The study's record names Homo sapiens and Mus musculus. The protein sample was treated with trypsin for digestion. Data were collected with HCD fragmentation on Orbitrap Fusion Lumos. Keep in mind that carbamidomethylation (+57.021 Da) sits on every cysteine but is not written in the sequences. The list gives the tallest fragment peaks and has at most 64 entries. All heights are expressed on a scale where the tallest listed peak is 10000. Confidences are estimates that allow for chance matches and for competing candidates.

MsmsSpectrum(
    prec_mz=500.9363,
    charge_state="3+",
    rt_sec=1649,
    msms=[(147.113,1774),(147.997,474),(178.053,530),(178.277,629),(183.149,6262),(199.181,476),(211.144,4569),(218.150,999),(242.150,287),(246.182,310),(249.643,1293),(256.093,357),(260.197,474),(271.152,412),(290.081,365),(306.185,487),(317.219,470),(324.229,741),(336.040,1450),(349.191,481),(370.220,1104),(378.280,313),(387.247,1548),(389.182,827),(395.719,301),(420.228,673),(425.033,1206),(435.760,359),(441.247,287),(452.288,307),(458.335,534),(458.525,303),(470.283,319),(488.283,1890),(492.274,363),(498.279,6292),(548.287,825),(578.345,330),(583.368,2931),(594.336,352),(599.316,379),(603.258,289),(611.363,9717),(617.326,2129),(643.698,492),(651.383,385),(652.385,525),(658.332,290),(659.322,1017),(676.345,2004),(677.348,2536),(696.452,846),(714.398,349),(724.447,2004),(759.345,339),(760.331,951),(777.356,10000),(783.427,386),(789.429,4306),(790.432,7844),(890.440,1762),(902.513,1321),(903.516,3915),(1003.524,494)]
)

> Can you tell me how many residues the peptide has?
13 amino acid residues.

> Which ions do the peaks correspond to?
* 147.113 = y1 +K
* 260.197 = y2 +L
* 317.219 = y3 +G
* 488.283 = y5 +GN
* 617.326 = y6 +E
* 777.356 = y7 +C
* 389.182 = y7 2+
* 890.440 = y8 +I
* 1003.524 = y9 +L
* 271.152 = b2 +RN
* 370.220 = b3 +V
* 498.279 = b4 +Q
* 249.643 = b4 2+
* 611.363 = b5 +L
* 306.185 = b5 2+
* 724.447 = b6 +I
* 599.316 = y6-H2O
* 759.345 = y7-H2O
* 760.331 = y7-NH3
* 594.336 = b5-NH3
* 470.283 = a4
* 583.368 = a5
* 696.452 = a6
* 242.150 = internal QL
* 290.081 = internal CE

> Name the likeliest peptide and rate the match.
RNVQLICEGNGLK
How sure: near certain

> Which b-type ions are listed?
b2, b3, b4, b5 and b6.

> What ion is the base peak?
At m/z 777.356: y7, corresponding to the last 7 residues (CEGNGLK), charge 1+.

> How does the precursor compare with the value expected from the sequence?
The m/z should be 500.9366 in theory, so the error is -0.5 ppm.